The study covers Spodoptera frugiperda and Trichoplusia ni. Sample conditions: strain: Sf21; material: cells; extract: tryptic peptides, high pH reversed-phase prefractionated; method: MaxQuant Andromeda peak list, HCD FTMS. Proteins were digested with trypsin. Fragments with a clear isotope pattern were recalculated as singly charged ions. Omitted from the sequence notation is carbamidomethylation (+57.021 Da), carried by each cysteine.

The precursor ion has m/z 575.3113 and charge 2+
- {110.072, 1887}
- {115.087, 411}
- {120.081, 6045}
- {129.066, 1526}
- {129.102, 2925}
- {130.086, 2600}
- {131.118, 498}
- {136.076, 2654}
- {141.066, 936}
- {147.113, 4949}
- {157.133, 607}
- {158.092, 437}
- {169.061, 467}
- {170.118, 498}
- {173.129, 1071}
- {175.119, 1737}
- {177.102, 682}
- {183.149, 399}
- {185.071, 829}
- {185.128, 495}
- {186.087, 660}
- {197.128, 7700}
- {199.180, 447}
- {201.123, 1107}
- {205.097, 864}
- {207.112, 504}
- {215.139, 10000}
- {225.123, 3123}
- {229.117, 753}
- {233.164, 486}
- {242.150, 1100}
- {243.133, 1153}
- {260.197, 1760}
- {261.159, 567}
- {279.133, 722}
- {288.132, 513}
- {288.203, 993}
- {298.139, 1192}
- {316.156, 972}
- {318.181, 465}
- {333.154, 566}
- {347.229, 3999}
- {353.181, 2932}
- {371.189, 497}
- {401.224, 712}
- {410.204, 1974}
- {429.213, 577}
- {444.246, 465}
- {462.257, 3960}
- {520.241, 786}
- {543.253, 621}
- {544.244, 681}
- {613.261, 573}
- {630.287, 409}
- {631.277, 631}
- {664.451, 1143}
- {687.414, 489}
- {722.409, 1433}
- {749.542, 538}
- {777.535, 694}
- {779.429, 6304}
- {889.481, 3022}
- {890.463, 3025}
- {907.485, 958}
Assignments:
120.08 imm(F)
129.10 y(1)-18
130.09 y(1)-17
147.11 y(1)
158.09 int(QG-28)
173.13 int(SI-28)
177.10 int(GF-28)
186.09 int(QG)
201.12 int(SI)
205.10 int(GF)
215.14 a(2)
225.12 b(2)-18
229.12 int(LD)
233.16 int(FL-28)
242.15 int(LQ)
243.13 b(2)
260.20 y(2)
261.16 int(FL)
318.18 int(GFL)
333.15 int(QGF)
347.23 y(3)
353.18 b(3)-18
371.19 b(3)
410.20 b(4)-18
444.25 y(4)-18
462.26 y(4)
722.41 y(6)
779.43 y(7)
889.48 y(8)-18
890.46 y(8)-17
907.49 y(8)
Best candidate: ELQGFLDSIK
Conf.: firm, 99%
Other candidates: none
PTMs: none | Elemental formula: C52H84N12O17 | Theoretical neutral mass: 1148.6077 Da | Matched intensity: 67% | Cleavages seen: 7 of 9 | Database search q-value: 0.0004 | Observed mass: 1148.608 Da